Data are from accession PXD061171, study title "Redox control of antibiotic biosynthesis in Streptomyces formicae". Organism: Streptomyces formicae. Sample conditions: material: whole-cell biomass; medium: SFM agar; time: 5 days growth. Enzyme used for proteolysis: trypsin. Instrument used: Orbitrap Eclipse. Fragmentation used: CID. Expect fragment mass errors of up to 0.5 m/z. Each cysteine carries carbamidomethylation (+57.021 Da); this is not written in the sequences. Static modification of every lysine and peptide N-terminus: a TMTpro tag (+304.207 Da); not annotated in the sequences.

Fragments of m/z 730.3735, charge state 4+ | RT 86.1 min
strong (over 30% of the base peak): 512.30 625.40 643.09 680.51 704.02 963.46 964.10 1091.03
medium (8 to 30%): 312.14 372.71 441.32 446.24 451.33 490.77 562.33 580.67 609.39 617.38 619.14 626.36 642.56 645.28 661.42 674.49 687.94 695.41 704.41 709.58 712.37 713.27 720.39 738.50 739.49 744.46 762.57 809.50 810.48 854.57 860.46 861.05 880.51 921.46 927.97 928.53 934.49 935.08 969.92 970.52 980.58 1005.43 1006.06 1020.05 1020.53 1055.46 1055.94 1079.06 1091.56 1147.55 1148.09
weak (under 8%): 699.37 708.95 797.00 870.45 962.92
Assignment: GAEVTFAACDAADRDALAALLAEHR (confident, 99%)
Modifications: only the fixed ones
Molecular formula: C118[13C]7H201N35[15N]2O41S
Mass error: -1.0 ppm
Explained intensity: 48%
Bonds covered: 18 of 24
Taxon: Streptomyces formicae
Residues whose order the peaks leave open: G1-E3, F6-A7, A12-R14, H24-R25
Fragment assignments: 312.14 [y2] | 441.32 [y3] | 512.30 [y4] | 562.33 [b3] | 625.40 [y5] | 626.36 [y5 M+1] | 661.42 [b4] | 699.37 [b11^2+] | 738.50 [y6] | 739.49 [y6 M+1] | 744.46 [b5-H2O] | 762.57 [b5] | 797.00 [y15^2+] | 809.50 [y7] | 810.48 [y7 M+1] | 854.57 [y16^2+] | 870.45 [b14^2+] | 880.51 [y8] | 927.97 [b15^2+] | 934.49 [y17^2+] | 963.46 [b16^2+] | 969.92 [y18^2+] | 980.58 [b7] | 1020.05 [b17^2+] | 1055.46 [b18^2+] | 1079.06 [y20^2+] | 1091.03 [b19^2+] | 1147.55 [b20^2+]